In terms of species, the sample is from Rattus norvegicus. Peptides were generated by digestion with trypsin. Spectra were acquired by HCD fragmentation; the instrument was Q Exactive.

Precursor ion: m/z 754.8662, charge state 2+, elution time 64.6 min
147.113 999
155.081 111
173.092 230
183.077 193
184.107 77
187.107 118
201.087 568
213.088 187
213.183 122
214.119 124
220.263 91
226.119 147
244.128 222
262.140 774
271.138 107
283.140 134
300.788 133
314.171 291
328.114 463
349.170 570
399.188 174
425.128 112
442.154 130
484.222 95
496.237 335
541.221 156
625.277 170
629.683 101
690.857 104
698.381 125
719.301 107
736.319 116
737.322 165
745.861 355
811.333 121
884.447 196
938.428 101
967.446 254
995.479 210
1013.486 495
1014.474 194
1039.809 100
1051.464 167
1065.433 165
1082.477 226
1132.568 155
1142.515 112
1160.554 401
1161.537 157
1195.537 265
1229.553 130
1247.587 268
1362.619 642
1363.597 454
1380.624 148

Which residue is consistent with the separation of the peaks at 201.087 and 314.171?
Measured gap 113.084 versus residue mass 113.084: a match to leucine or isoleucine (L/I).

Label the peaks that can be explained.
* 147.113 = y1
* 262.140 = y2
* 349.170 = y3
* 496.237 = y4
* 625.277 = y5
* 811.333 = y7
* 967.446 = y8
* 484.222 = y8^2
* 1082.477 = y9
* 1195.537 = y10
* 201.087 = b2
* 314.171 = b3
* 698.381 = b6
* 884.447 = b8
* 1013.486 = b9
* 1160.554 = b10
* 1247.587 = b11
* 1362.619 = b12
* 244.128 = y2-18
* 736.319 = y6-18
* 1065.433 = y9-17
* 183.077 = b2-18
* 995.479 = b9-18
* 173.092 = a2
* 745.861 = precursor-18^2

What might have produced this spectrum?
EALIDRGEEFSDK
Match confidence: confident, 99%

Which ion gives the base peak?
The peak at m/z 147.113 comes from y1, that is, the last residue (K), charge 1+.

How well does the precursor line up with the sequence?
We calculate m/z 754.8650, so the error is +1.6 ppm.